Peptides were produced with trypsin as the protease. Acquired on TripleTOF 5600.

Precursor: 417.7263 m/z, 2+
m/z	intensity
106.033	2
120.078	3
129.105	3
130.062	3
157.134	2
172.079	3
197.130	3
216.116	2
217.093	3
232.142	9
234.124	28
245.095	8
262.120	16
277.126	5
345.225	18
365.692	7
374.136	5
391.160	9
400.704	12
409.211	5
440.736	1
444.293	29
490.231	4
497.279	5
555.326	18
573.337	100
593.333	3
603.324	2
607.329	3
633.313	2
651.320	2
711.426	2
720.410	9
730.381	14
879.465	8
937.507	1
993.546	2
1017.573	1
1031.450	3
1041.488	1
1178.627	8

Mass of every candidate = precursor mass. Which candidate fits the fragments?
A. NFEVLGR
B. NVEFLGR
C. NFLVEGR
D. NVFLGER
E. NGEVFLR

Answer: A (NFEVLGR). Matched b and y ions by option: 9 for A, 5 for B, 5 for C, 1 for D and 1 for E.

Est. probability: 99%
Fragment ions: 120.078 is imm. F, 232.142 is y(2), 234.124 is a(2), 245.095 is b(2)-NH3, 262.120 is b(2), 345.225 is y(3), 374.136 is b(3)-NH3, 391.160 is b(3), 409.211 is precursor-NH3^2, 444.293 is y(4), 490.231 is b(4), 555.326 is y(5)-H2O, 573.337 is y(5), 603.324 is b(5), 720.410 is y(6)